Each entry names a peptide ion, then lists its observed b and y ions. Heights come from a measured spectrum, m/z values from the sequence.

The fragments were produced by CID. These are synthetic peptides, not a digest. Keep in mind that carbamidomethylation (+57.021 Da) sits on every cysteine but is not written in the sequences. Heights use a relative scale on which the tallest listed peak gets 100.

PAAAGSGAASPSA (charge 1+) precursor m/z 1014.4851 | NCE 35
<pre>
- 311.171   3 "b4"
- 361.172   3 "y4"
- 368.193   3 "b5"
- 455.225   4 "b6"
- 512.246   6 "b7"
- 560.267   3 "y7"
- 583.283   19 "b8"
- 647.299   4 "y8"
- 654.321   33 "b9"
- 704.321   14 "y9"
- 741.353   100 "b10"
- 775.358   8 "y10"
- 838.405   6 "b11"
- 846.395   8 "y11"
- 917.432   3 "y12"
- 925.437   18 "b12"
</pre>

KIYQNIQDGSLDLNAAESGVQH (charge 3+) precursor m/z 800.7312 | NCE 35
<pre>
- 267.158   6 "b4^2+"
- 284.135   4 "y2"
- 383.204   10 "y3"
- 405.250   4 "b3"
- 440.225   41 "y4"
- 444.751   1 "b7^2+"
- 456.712   4 "y9^2+"
- 502.264   3 "b8^2+"
- 513.254   8 "y10^2+"
- 527.257   65 "y5"
- 530.775   3 "b9^2+"
- 533.308   4 "b4"
- 570.768   2 "y11^2+"
- 574.291   11 "b10^2+"
- 627.310   4 "y12^2+"
- 630.833   5 "b11^2+"
- 647.351   4 "b5"
- 656.300   52 "y6"
- 670.826   5 "y13^2+"
- 688.346   35 "b12^2+"
- 699.336   5 "y14^2+"
- 727.337   85 "y7"
- 744.888   49 "b13^2+"
- 756.850   8 "y15^2+"
- 760.435   15 "b6"
- 820.879   7 "y16^2+"
- 837.428   100 "b15^2+"
- 872.947   64 "b16^2+"
- 877.421   2 "y17^2+"
- 888.494   16 "b7"
- 912.417   46 "y9"
- 934.443   3 "y18^2+"
- 937.468   97 "b17^2+"
- 980.984   93 "b18^2+"
- 998.472   8 "y19^2+"
- 1003.521   9 "b8"
- 1009.495   37 "b19^2+"
- 1025.501   12 "y10"
- 1059.029   27 "b20^2+"
- 1060.542   15 "b9"
- 1080.004   3 "y20^2+"
- 1123.058   21 "b21^2+"
- 1136.546   15 "y21^2+"
- 1140.528   9 "y11"
- 1147.574   9 "b10"
- 1253.612   2 "y12"
- 1260.658   7 "b11"
- 1340.644   1 "y13"
- 1375.685   5 "b12"
- 1488.769   1 "b13"
</pre>

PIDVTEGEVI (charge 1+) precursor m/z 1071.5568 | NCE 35
<pre>
- 326.171   6 "b3"
- 417.234   2 "y4"
- 425.239   8 "b4"
- 526.287   8 "b5"
- 647.325   4 "y6"
- 655.330   14 "b6"
- 712.351   10 "b7"
- 841.394   59 "b8"
- 940.462   100 "b9"
</pre>